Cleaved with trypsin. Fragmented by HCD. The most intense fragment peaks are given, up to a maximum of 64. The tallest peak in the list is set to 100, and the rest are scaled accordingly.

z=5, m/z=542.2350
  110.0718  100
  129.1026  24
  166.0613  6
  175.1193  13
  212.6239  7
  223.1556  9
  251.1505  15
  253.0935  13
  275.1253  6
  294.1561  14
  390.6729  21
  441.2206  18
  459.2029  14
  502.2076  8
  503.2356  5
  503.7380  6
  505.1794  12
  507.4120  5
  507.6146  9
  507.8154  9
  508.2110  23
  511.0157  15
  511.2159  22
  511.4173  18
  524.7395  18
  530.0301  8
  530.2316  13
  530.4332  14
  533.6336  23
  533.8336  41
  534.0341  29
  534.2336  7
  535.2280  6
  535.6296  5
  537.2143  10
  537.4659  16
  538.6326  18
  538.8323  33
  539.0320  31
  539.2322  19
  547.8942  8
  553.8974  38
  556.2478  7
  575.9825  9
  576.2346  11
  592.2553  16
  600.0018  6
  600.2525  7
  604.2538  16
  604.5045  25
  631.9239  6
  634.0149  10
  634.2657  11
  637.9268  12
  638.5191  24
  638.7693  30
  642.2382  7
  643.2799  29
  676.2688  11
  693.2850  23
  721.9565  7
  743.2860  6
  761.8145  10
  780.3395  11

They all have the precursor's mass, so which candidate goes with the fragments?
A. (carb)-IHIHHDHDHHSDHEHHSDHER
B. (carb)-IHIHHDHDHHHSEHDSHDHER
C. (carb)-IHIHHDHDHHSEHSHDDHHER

A - (carb)-IHIHHDHDHHSDHEHHSDHER. Per candidate, the matched b and y ions number 17 for A, 15 for B and 11 for C.

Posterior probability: 0.99
Marked peaks:
175.12 → y_1
441.22 → y_3
556.25 → y_4
643.28 → y_5
780.34 → y_6
390.67 → y_6^2
459.20 → y_7^2
592.26 → y_9^2
693.29 → y_11^2
761.81 → y_12^2
508.21 → y_12^3
553.90 → y_13^3
637.93 → y_15^3
676.27 → y_16^3
721.96 → y_17^3
511.02 → y_20^5
294.16 → b_2
524.74 → b_8^2
129.10 → a_1
538.63 → p-H2O^5
538.83 → p-NH3^5
223.16 → int. HI-CO
251.15 → int. HI
253.09 → int. HD
275.13 → int. HH
503.24 → int. IHHD
505.18 → int. HDHD
110.07 → immonium H
511.22 → y_20^5 isotope
511.42 → y_20^5 2nd isotope
539.03 → p-NH3^5 isotope
539.23 → p-NH3^5 2nd isotope